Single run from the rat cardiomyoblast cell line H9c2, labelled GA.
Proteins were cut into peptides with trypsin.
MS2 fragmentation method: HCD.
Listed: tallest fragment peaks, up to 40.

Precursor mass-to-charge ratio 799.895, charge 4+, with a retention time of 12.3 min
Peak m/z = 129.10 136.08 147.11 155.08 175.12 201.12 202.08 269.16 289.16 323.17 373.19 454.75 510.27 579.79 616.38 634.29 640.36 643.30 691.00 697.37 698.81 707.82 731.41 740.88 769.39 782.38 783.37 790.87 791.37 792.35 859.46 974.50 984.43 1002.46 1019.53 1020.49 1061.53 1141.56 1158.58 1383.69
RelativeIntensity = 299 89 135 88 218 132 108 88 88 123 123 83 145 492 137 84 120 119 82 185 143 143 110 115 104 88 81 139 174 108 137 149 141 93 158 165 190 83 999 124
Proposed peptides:
1. ISNSASSSGTGAPM(ox)KPAVGPPQPSDQDTLVQR: 90%
Modified residues: oxidation on M14 | Share of listed intensity explained: 60% | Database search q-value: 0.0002 | Residues the ladder does not order: I1-S2, N3-G9, T10-V18, P21-Q22, T28-Q31
Annotated peaks: 1158.58 (y10) | 579.79 (y10++) | 175.12 (y1) | 1061.53 (y9) | 791.37 (b9) | 974.50 (y8) | 616.38 (y5) | 859.46 (y7) | 201.12 (b2) | 1383.69 (y12) | 373.19 (internal-PM(ox)K) | 323.17 (internal-PPQ) | 640.36 (internal-PM(ox)KPAV) | 740.88 (y13++) | 731.41 (y6) | 202.08 (internal-SN) | 769.39 (y14++) | 1002.46 (b12-H2O) | 155.08 (internal-GP) | 1141.56 (y10-NH3)